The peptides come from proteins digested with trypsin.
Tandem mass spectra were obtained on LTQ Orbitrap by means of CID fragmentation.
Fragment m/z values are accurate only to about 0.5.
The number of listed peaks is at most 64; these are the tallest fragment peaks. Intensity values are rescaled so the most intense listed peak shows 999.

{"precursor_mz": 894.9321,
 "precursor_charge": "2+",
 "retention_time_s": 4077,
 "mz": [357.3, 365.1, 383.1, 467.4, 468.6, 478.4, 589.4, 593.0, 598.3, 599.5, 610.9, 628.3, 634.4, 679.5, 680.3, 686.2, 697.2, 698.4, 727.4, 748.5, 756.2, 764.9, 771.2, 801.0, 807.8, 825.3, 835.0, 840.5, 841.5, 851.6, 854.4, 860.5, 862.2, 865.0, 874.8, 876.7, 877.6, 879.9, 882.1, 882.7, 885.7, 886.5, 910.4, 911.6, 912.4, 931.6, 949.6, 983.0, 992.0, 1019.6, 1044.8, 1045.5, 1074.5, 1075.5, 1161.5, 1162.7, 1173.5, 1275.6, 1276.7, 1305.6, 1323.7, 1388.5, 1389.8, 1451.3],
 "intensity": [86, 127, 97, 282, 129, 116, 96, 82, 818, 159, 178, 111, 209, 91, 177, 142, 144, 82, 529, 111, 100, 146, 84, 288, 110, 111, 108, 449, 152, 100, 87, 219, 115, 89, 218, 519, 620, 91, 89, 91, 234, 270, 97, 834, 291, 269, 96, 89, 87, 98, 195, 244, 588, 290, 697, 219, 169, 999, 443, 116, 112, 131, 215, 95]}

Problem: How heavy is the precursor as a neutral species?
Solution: 1787.850 Da. Working: subtract the proton mass 1.00728 from the m/z, then multiply by 2.

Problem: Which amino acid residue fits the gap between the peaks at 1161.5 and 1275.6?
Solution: The residue matching the gap of 114.1 is asparagine (N), residue mass 114.0.

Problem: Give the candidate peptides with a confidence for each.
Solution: LGTEINSYALEMYER (firm)

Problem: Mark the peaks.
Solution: 1275.6 = y10, 911.6 = y7, 598.3 = y4, 1161.5 = y9, 1074.5 = y8, 727.4 = y5, 840.5 = y6, 1276.7 = y10 M+1, 912.4 = y7 M+1, 1075.5 = y8 M+1, 467.4 = y3, 1045.5 = b10-NH3, 860.5 = b8-H2O, 1162.7 = y9 M+1, 599.5 = y4 M+1, 841.5 = y6 M+1, 1305.6 = b12-NH3, 628.3 = b6, 949.6 = b9

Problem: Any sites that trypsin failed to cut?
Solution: None were missed.

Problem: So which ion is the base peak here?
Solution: What appears at m/z 1275.6 is y10, namely the last 10 residues (NSYALEMYER), charge 1+.

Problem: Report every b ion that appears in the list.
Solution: b6 and b9.